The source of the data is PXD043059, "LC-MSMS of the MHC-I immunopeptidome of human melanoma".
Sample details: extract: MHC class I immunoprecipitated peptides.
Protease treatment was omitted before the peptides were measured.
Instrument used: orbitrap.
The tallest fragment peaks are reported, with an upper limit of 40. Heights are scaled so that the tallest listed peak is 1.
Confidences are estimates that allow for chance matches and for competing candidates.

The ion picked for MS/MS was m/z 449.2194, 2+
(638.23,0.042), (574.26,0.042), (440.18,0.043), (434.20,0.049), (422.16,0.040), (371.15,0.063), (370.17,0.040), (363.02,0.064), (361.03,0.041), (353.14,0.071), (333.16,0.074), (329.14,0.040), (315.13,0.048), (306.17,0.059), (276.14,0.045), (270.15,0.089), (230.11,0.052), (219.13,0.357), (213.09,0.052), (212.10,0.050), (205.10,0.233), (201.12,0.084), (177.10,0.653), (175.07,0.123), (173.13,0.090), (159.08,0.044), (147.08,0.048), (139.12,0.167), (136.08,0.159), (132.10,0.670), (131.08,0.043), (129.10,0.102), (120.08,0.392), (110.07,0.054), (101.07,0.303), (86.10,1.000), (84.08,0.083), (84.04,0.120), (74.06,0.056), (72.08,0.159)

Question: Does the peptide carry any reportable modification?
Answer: No.

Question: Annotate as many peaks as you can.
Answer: imm(T) 74.06, imm(Q-NH3) 84.04, imm(L/I) 86.10, imm(Q) 101.07, imm(F) 120.08, TG-CO internal 131.08, y1 132.10, SS-CO internal 147.08, TG internal 159.08, SS internal 175.07, a2 177.10, y2-H2O 201.12, b2 205.10, QT-H2O internal 212.10, y2 219.13, QT internal 230.11, FQ internal 276.14, y3 306.17, b3 333.16, b4 434.20, b6-H2O 574.26

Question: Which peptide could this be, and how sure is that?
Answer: GFQTGTSSL
Conf.: very strong

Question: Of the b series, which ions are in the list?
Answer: b2, b3 and b4.

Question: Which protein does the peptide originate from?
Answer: Cholinesterase (BCHE, P06276), residues 145 to 153.

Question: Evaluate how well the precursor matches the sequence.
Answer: Calculation gives m/z 449.2193, hence an error of +0.3 ppm.